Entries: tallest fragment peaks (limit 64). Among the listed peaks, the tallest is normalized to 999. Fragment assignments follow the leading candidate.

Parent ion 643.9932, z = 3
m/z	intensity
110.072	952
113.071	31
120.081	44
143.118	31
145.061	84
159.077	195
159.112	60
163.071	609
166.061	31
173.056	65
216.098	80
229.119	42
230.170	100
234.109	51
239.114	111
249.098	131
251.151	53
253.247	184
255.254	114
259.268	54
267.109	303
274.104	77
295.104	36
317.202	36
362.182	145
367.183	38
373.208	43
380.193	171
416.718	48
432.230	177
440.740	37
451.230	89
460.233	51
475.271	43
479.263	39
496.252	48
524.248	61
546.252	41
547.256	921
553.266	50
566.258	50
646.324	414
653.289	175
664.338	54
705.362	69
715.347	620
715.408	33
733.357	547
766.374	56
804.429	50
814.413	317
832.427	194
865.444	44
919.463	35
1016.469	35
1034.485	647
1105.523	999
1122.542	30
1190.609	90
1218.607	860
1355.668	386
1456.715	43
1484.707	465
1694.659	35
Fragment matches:
y2 163.071
y3 234.109
b1 317.202
b2 432.230
b3 547.256
b4 646.324
b5 733.357
b6 832.427
b7 919.463
b8 1034.485
b9 1105.523
b10 1218.607
b11 1355.668
b12 1484.707
y2-H2O 145.061
y3-H2O 216.098
b5-H2O 715.347
b6-H2O 814.413
b8-H2O 1016.469
a5 705.362
a6 804.429
a10 1190.609
a12 1456.715
int AS 159.077
int HE-CO 239.114
int HE-H2O 249.098
int IH 251.151
int HE 267.109
int SDA 274.104
int IHE-H2O 362.182
int VSVS 373.208
int IHE 380.193
int AIHE 451.230
int HEIV 479.263
imm H 110.072
tag ion 230.170
Interpretation: [+229.1629]-SDDVSVSDAIHEIVASG, 0.99
Mods: a TMT 6/10/11-plex tag on the N-terminus
Molecular formula: C78[13C]4H133N20[15N]O32
Theoretical neutral mass: 1928.9530 Da
Error: +2.5 ppm
Share of listed intensity explained: 86%
Bonds covered: 14 of 16
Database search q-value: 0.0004
From protein: Coatomer subunit gamma (KIW84_074296, A0A9D4ZWN5)
Position in protein: 868-884
Order not shown by the fragments: I13-V14, S16-G17

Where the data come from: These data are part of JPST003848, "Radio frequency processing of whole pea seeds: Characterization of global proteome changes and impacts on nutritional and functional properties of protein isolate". Organism(s): Lathyrus oleraceus subsp. oleraceus. Experimental condition: material: seed protein isolate. Proteins were subjected to digestion with trypsin. Acquired on Q Exactive.